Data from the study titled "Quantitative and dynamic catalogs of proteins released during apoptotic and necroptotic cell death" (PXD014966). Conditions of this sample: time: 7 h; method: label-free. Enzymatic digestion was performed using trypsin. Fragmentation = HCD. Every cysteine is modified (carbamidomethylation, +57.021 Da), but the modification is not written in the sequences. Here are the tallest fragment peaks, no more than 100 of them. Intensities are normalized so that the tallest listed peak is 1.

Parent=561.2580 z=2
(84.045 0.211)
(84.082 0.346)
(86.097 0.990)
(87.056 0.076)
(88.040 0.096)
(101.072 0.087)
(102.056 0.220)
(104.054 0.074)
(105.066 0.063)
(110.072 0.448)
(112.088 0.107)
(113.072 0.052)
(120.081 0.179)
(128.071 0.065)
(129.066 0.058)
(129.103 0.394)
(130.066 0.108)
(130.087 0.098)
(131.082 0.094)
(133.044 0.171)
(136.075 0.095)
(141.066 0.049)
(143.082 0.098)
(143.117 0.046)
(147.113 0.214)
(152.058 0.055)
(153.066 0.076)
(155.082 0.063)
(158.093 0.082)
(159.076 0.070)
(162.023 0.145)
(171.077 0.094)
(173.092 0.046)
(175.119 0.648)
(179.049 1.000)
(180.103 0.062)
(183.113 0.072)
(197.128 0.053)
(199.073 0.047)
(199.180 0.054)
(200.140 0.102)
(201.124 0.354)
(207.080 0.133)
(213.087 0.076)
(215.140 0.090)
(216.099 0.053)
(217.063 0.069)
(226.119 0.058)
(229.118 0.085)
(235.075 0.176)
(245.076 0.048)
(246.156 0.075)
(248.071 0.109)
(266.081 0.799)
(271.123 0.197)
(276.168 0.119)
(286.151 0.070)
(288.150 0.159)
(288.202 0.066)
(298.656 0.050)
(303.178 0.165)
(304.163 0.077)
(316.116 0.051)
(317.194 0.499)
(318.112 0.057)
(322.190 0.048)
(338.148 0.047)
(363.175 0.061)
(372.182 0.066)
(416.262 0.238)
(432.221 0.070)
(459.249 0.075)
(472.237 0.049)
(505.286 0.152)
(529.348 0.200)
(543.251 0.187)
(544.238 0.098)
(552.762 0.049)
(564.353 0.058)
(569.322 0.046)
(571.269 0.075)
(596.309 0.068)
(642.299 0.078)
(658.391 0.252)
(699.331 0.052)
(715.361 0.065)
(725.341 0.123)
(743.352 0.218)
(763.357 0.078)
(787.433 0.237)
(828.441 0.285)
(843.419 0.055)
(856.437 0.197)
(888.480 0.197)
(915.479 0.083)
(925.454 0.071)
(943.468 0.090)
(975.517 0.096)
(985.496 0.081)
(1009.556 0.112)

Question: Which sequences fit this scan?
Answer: MRPGEATLSC
Confidence: 99%

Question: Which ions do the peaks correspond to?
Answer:
  84.05 immonium E-H2O
  86.10 immonium L/I
  102.06 immonium E
  104.05 immonium M
  112.09 immonium R-NH3
  133.04 immonium C(cam)
  179.05 y(1)
  248.07 y(2)-H2O
  266.08 y(2)
  271.12 b(2)-NH3
  288.15 b(2)
  363.18 b(7)-H2O 2+
  372.18 b(7) 2+
  472.24 b(9) 2+
  571.27 b(5)
  642.30 b(6)
  715.36 a(7)
  725.34 b(7)-H2O
  743.35 b(7)
  828.44 a(8)
  856.44 b(8)
  915.48 a(9)
  925.45 b(9)-H2O
  943.47 b(9)
Probable second peptide in the scan: M[Oxidation]STEEIIQR, charge 2, m/z 561.78; its peaks: y(1) 175.12, b(2) 235.08, y(2) 303.18, y(3) 416.26, y(4) 529.35, y(5) 658.39, y(6) 787.43, y(7) 888.48, y(8) 975.52